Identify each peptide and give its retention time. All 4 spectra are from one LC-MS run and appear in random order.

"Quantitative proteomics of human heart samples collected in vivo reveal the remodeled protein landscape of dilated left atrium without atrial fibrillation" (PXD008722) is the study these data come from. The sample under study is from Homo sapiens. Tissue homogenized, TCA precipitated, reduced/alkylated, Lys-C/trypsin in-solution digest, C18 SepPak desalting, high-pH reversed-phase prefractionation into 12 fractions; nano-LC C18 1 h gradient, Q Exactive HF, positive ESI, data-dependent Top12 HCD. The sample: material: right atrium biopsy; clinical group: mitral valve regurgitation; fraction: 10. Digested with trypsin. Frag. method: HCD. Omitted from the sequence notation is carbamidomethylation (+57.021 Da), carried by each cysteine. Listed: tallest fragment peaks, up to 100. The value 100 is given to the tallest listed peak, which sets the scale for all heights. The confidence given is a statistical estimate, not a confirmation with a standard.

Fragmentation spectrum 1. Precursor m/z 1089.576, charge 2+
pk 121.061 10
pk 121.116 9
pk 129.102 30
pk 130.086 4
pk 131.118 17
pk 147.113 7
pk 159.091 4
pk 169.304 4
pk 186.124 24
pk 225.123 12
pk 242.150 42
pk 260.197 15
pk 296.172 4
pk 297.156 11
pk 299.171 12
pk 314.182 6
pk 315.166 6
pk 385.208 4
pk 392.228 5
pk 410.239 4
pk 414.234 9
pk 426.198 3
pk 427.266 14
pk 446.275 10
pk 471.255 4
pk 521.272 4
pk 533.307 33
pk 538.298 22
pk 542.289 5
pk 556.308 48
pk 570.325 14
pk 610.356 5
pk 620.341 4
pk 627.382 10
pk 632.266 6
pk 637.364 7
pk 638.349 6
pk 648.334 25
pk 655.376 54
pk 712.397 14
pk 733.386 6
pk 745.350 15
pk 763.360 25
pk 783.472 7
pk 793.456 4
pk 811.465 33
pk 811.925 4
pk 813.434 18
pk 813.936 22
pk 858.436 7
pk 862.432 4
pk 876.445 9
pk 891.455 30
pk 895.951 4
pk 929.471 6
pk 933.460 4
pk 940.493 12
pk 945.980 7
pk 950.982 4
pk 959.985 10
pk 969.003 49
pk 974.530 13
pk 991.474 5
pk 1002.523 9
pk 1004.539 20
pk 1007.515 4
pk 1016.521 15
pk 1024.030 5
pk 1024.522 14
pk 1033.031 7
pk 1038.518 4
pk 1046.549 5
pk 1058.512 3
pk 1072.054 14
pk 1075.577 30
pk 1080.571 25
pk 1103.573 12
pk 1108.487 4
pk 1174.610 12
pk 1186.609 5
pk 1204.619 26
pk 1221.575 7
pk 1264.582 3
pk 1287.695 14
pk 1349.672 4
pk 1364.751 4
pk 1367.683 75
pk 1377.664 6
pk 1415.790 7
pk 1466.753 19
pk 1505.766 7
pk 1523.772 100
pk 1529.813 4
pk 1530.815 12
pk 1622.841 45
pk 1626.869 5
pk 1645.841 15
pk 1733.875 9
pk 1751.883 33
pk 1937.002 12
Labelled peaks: y1 +K (147.113), y2 +L (260.197), y3 +W (446.275), y4 +S (533.307), y5 +D (648.334), y6 +D (763.360), y7 +K (891.455), y8 +L (1004.539), y9 +A (1075.577), y9++ (538.298), y10 +E (1204.619), y11 +Y (1367.683), y12 +V (1466.753), y13 +G (1523.772), y14 +V (1622.841), y14++ (811.925), y15 +E (1751.883), y15++ (876.445), y16++ +K (940.493), y17 +G (1937.002), y17++ (969.003), y18++ +Q (1033.031), b2 +LQ (242.150), b3 +G (299.171), b4 +K (427.266), b5 +E (556.308), b6 +V (655.376), b7 +G (712.397), b8 +V (811.465), b9 +Y (974.530), b10 +E (1103.573), b11 +A (1174.610), b12 +L (1287.695), b13 +K (1415.790), b14 +D (1530.815), b15 +D (1645.841), b17++ +SW (959.985), b18++ +L (1016.521), y1-H2O (129.102), y1-NH3 (130.086), y6-H2O (745.350), y10-H2O (1186.609), y11-H2O (1349.672), y13-H2O (1505.766), y15-H2O (1733.875), y18-H2O++ (1024.030), y18-NH3++ (1024.522), b2-NH3 (225.123), b4-NH3 (410.239), b6-H2O (637.364), b6-NH3 (638.349), b8-H2O (793.456), b17-H2O++ (950.982), b18-H2O++ (1007.515), a6 (627.382), a8 (783.472), precursor-H2O++ (1080.571), int(GK) (186.124), int(GKE-H2O) (297.156), int(QGK) (314.182), int(GKE) (315.166), int(EVGV) (385.208), int(GKEV) (414.234), immonium W (159.091)
Peptide: LQGKEVGVYEALKDDSWLK
Est. probability: 99%
RT: 49.2 min

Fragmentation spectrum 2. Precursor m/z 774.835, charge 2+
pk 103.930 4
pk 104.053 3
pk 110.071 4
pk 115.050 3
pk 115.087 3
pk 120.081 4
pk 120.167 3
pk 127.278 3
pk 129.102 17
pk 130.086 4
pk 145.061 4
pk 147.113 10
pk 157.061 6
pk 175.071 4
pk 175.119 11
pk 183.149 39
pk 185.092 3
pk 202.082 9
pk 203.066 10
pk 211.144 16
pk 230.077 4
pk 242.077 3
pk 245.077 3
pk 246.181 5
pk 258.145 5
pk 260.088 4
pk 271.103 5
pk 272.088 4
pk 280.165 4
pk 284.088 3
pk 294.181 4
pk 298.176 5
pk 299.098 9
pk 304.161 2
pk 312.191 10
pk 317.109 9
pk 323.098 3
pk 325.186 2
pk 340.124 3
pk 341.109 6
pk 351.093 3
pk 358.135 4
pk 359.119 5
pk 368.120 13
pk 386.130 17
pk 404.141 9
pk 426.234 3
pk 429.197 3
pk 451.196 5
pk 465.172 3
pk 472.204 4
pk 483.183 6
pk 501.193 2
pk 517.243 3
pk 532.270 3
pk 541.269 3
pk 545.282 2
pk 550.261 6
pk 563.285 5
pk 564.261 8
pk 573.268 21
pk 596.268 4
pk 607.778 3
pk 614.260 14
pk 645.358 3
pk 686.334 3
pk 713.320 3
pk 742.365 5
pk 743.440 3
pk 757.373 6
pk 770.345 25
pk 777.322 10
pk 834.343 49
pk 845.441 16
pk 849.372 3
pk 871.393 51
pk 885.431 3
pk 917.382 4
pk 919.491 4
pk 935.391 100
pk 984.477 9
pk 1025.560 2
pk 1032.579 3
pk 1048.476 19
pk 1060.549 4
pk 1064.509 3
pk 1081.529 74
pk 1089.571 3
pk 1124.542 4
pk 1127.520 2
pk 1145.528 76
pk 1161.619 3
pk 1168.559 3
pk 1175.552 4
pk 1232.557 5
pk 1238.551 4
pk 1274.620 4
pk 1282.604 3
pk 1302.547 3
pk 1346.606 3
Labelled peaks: y1 +R (175.119), y2 +E (304.161), y3 +M(ox) (451.196), y4 +Y (614.260), y5 +Y (777.322), y6 +G (834.343), y7 +T (935.391), y8 +I (1048.476), y9 +P (1145.528), y9++ (573.268), y10 +S (1232.557), y12 +GG (1346.606), b2 +SD (203.066), b3 +G (260.088), b4 +G (317.109), b5 +S (404.141), b6 +P (501.193), y4-CH4SO (550.261), y5-CH4SO (713.320), y6-CH4SO (770.345), y7-CH4SO (871.393), y8-CH4SO (984.477), y9-CH4SO (1081.529), y9-H2O (1127.520), y9-CH4SO++ (541.269), y9-H2O++ (564.261), y10-CH4SO (1168.559), y10-H2O++ (607.778), y12-CH4SO (1282.604), b3-H2O (242.077), b4-H2O (299.098), b5-H2O (386.130), b6-H2O (483.183), b7-H2O (596.268), a2 (175.071), int(GG) (115.050), int(GS) (145.061), int(PI-CO) (183.149), int(SP) (185.092), int(GGS) (202.082), int(PI) (211.144), int(DGG) (230.077), int(SPI-H2O) (280.165), int(PIT-H2O) (294.181), int(SPI) (298.176), int(PIT) (312.191), immonium M (104.053)
Peptide: SDGGSPITGYYM(ox)ER
Est. probability: 99%
RT: 30.9 min

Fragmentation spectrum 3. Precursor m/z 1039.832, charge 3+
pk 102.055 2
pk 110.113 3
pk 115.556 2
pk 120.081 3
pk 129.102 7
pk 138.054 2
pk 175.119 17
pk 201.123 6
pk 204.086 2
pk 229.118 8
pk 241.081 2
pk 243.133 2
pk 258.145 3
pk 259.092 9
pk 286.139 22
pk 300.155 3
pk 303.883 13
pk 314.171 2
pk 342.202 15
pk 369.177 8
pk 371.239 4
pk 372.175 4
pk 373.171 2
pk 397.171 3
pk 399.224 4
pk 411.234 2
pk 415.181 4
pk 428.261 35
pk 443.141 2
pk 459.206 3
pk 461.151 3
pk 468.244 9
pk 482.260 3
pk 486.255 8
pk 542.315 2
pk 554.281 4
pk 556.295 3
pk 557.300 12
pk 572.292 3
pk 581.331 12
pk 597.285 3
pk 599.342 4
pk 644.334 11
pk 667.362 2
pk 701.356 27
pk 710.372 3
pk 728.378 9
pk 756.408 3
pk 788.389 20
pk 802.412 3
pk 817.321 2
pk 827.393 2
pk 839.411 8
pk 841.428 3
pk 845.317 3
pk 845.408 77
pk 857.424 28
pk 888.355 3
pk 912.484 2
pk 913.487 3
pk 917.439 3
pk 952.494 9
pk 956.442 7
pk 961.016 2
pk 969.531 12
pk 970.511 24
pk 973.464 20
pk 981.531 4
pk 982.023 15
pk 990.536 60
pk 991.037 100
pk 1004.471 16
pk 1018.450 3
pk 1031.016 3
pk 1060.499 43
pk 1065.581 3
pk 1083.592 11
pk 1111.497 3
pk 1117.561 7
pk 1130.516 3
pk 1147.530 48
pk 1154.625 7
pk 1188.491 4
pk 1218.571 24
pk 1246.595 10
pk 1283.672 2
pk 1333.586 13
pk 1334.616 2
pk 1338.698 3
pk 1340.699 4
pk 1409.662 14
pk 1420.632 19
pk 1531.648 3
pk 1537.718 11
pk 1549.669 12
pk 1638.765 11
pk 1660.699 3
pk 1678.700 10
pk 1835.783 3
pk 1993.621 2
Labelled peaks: y1 +R (175.119), y3 +PV (371.239), y4 +G (428.261), y5 +E (557.300), y6 +S (644.334), y7 +G (701.356), y8 +S (788.389), y9 +G (845.408), y10 +Q (973.464), y11 +S (1060.499), y12 +S (1147.530), y13 +A (1218.571), y14 +D (1333.586), y15 +S (1420.632), y16 +E (1549.669), y17 +E (1678.700), b3 +ADV (286.139), b4 +L (399.224), b5 +S (486.255), b6 +L (599.342), b7 +E (728.378), b8 +E (857.424), b9 +I (970.511), b10 +L (1083.592), b11 +A (1154.625), b12 +E (1283.672), b13 +G (1340.699), y4-NH3 (411.234), y9-H2O (827.393), y10-NH3 (956.442), y12-NH3 (1130.516), y16-H2O (1531.648), y17-H2O (1660.699), b5-H2O (468.244), b6-H2O (581.331), b7-H2O (710.372), b8-H2O (839.411), b9-H2O (952.494), b10-H2O (1065.581), a3 (258.145), int(LS) (201.123), int(VE) (229.118), int(EE-H2O) (241.081), int(LE) (243.133), int(EE) (259.092), int(LAE) (314.171), int(LEE) (372.175), int(EGVE) (415.181), int(SLEE) (459.206), int(EESD) (461.151), immonium E (102.055)
Peptide: ADVLSLEEILAEGVEESDASSQGSGSEGPVR
Est. probability: 99%
RT: 57.3 min

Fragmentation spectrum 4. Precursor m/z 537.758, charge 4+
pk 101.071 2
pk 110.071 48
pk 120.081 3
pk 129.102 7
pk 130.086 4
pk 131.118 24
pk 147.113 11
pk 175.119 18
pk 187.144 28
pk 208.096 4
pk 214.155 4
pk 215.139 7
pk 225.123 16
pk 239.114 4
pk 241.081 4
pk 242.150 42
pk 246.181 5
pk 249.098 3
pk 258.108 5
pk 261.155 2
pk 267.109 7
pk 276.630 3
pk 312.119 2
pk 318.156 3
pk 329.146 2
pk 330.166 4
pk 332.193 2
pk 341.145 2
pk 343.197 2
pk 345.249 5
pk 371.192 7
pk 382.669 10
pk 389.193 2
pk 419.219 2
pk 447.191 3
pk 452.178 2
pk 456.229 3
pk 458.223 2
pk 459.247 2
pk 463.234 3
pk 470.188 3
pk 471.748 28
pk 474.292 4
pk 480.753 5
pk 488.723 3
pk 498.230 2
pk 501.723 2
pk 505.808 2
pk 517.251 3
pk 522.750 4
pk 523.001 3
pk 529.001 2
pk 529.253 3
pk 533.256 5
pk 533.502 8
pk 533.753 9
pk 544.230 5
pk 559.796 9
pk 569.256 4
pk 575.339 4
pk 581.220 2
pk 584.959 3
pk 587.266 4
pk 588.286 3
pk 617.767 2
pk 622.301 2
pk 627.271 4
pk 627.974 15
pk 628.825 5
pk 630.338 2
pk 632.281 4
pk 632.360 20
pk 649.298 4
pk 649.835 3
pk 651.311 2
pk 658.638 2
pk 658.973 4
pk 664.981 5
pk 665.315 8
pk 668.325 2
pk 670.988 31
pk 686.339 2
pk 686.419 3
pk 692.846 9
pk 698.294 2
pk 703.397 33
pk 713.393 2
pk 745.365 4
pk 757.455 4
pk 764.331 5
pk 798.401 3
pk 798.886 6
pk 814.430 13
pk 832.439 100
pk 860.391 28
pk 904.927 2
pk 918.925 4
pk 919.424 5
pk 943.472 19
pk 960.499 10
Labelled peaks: y1 +R (175.119), y3 +FH (459.247), y4 +E (588.286), y9++ (559.796), y10+++ +H (419.219), y11++ +E (692.846), y13++ +PD (798.886), y14+++ +R (584.959), y15+++ +E (627.974), y16+++ +E (670.988), b2 +HE (267.109), b4++ +ER (276.630), b5 +P (649.298), b6 +D (764.331), b6++ (382.669), b7++ +E (447.191), b9++ +HG (544.230), b10++ +F (617.767), b15++ (918.925), b16+++ +H (658.638), y6-NH3 (798.401), b2-H2O (249.098), b5-NH3 (632.281), a2 (239.114), precursor-H2O++++ (533.256), precursor-NH3++++ (533.502), int(ERPD) (498.230), immonium H (110.071), immonium F (120.081), precursor-NH3++++ isotope (533.753), b16+++ isotope (658.973), b15++ isotope (919.424)
Peptide: HEERPDEHGFVAREFHR
Est. probability: 99%
Likely co-fragmented peptide: IQEAGTEVVK, 2+, precursor 537.30. Ions: y1 (147.113), b2 (242.150), y2 (246.181), y3 (345.249), b3 (371.192), y4 (474.292), y5 (575.339), y6 (632.360), y7 (703.397), y8 (832.439), y9 (960.499)
RT: 18.9 min